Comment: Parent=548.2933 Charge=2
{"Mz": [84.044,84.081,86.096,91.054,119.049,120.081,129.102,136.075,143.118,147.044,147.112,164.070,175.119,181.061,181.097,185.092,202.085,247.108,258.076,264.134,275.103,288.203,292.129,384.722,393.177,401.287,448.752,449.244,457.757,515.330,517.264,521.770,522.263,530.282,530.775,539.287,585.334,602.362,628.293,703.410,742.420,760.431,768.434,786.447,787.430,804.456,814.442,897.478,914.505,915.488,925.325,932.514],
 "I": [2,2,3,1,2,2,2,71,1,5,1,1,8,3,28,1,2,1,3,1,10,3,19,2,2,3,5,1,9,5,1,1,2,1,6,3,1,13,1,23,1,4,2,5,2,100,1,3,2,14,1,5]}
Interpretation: YQTTSNLLR
Estimated probability: 99%
Mods: none
Formula: C47H78N14O16
Precursor mass error: +0.0 ppm
Intensity explained: 77%
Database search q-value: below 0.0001
Protein match: Protein translocase subunit SecA (KIW84_052581, A0A9D5AFF7)
Position in protein: 984-992
Neutral mass: 1094.572 Da
Ion assignments: y_1 at 175.119 | y_2 at 288.203 | y_3 at 401.287 | y_4 at 515.330 | y_5 at 602.362 | y_6 at 703.410 | y_7 at 804.456 | y_8 at 932.514 | b_2 at 292.129 | b_3 at 393.177 | y_5-NH3 at 585.334 | y_7-H2O at 786.447 | y_7-NH3 at 787.430 | y_8-H2O at 914.505 | y_8-NH3 at 915.488 | y_8-H2O++ at 457.757 | b_2-NH3 at 275.103 | a_2 at 264.134 | precursor-H2O++ at 539.287 | Q-NH3 immonium at 84.044 | L/I immonium at 86.096 | Y immonium at 136.075

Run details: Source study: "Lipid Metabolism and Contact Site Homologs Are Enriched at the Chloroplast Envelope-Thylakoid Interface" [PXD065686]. The sample analysed here came from Lathyrus oleraceus. Sample details: material: chloroplast membrane fraction; extract: sucrose gradient membrane fraction, in-gel tryptic digest. Proteins were subjected to digestion with trypsin. The measurements were made on Orbitrap Eclipse.